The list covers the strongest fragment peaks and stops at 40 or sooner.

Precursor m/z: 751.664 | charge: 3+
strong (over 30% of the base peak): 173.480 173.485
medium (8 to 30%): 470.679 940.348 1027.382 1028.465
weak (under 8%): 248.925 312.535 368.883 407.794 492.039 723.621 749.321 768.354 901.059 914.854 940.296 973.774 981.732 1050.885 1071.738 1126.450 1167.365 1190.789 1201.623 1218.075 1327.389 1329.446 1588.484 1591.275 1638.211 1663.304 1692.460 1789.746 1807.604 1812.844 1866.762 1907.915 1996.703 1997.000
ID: QAVSQAEAGADVVSPSDM(ox)M(ox)DGR, weak, 60%
Peak labels: y8 (940.348), y8++ (470.679), y9 (1027.382), b11 (1028.465), b8-NH3 (768.354), y10 (1126.450)

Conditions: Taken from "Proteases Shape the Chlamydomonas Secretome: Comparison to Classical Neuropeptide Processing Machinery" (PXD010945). This one is from Chlamydomonas reinhardtii. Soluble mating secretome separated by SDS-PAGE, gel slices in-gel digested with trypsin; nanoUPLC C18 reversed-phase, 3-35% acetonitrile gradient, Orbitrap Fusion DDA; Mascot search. Experimental condition: material: soluble secretome of mating gametes; extract: SDS-PAGE gel slice, tryptic digest. Proteolysis was carried out with trypsin. For these measurements the instrument was Orbitrap Fusion and fragmentation was done by HCD.